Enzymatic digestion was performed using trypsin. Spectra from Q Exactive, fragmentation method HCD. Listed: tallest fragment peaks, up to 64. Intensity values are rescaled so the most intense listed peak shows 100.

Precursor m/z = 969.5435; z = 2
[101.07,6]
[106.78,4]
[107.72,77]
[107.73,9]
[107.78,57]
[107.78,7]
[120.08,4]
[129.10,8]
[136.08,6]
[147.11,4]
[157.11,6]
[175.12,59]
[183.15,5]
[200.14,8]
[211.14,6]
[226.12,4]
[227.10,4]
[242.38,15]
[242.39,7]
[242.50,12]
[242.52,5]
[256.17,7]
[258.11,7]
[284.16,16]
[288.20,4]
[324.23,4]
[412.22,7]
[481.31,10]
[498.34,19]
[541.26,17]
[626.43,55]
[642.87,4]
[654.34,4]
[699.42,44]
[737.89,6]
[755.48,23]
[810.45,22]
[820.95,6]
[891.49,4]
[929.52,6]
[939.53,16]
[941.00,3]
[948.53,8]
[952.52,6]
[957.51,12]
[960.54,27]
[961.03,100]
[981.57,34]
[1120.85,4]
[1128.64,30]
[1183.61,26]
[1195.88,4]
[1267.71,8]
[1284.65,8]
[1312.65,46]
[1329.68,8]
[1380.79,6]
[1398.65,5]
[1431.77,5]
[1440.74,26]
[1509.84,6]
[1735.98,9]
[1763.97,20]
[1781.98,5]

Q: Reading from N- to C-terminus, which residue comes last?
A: It is arginine (R).

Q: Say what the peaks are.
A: {"y1 +R": 175.12, "y2 +L": 288.20, "y4 +PL": 498.34, "y5 +K": 626.43, "y6 +E": 755.48, "y8 +PE": 981.57, "y9 +F": 1128.64, "y10++ +R": 642.87, "y11++ +L": 699.42, "b3 +(ac)-AGL": 284.16, "b4 +Q": 412.22, "b5 +E": 541.26, "b6 +L": 654.34, "b7 +R": 810.45, "b8 +F": 957.51, "b10 +PE": 1183.61, "b11 +E": 1312.65, "b12 +K": 1440.74, "b15 +PLL": 1763.97, "y1-H2O": 157.11, "y4-NH3": 481.31, "y10-NH3": 1267.71, "y11-NH3": 1380.79, "y12-NH3": 1509.84, "a3": 256.17, "a8": 929.52, "a11": 1284.65, "a15": 1735.98, "precursor-H2O++": 960.54, "precursor-NH3++": 961.03, "internal PL-CO": 183.15, "internal PL": 211.14, "internal PE": 227.10, "internal QE": 258.11, "internal PLL": 324.23, "Imm-Q": 101.07, "Imm-F": 120.08}

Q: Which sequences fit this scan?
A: (ac)-AGLQELRFPEEKPLLR (near certain, 99%)

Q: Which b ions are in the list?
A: b3, b4, b5, b6, b7, b8, b10, b11, b12 and b15.

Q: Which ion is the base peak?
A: At m/z 961.03: precursor-NH3++, corresponding to the whole peptide after loss of ammonia.

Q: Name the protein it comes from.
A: Isoform 3 of Protein NDRG4 (NDRG4, Q9ULP0-3), residues 2 to 17; it is shared, with other genes numbering 1.

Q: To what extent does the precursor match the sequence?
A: A theoretical m/z of 969.5440 puts the error at -0.5 ppm.